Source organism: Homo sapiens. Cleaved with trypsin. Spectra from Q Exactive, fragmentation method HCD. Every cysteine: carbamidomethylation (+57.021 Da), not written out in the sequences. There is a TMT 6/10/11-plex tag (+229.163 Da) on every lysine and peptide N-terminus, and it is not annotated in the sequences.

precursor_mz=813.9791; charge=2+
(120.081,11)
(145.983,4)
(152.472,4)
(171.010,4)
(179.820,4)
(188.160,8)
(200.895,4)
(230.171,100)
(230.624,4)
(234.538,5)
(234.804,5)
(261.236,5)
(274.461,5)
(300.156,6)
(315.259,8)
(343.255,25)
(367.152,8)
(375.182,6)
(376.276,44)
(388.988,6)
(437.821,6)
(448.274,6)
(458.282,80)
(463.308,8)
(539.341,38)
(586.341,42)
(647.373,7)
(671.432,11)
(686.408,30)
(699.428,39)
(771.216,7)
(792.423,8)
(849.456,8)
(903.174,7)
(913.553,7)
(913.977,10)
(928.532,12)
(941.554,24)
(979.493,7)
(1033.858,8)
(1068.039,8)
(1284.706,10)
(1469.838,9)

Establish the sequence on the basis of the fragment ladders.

The neutral mass is 1625.944 Da for the 2+ precursor at m/z 813.9791.

y series, C-terminal residue first, counted from water plus a proton (19.018):
y1 376.276: +357.258 = K(+229.16)
y2 539.341: +163.065 = Y
y3 686.408: +147.067 = F
y5 928.532: +242.124 = tentatively E + L/I, order unknown
y(n) 1284.706: +356.174 = residues not identified by this step
From the end of the y ladder to the whole peptide (MH+): 342.24 = L/I with the terminal +229.16

Stepping through the b ions from the N-terminus, beginning from a proton (1.007):
b1 343.255: +342.248 = L/I with the terminal +229.16
b2 458.282: +115.027 = D
b3 586.341: +128.059 = Q
b4 699.428: +113.087 = L/I
b6 941.554: +242.126 = tentatively E + L/I, order unknown
Interval from the last b ion to the full peptide (MH+ less H2O): 667.39 = residues not identified by this step

Sequence with mass gaps: LDQL<242.126>FYK. Leu and Ile weigh the same, so both are written L.

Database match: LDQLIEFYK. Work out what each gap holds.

The gap of 242.126 is IE, calculated 242.127.
Calculated mass 1625.943 Da; observed 1625.944 Da.

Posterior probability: 0.99
Matched peaks: 120.08 [imm(F)]; 230.17 [whole tag]; 315.26 [a1]; 343.26 [b1]; 376.28 [y1]; 458.28 [b2]; 539.34 [y2]; 586.34 [b3]; 671.43 [a4]; 686.41 [y3]; 699.43 [b4]; 913.55 [a6]; 928.53 [y5]; 941.55 [b6]; 1284.71 [y8]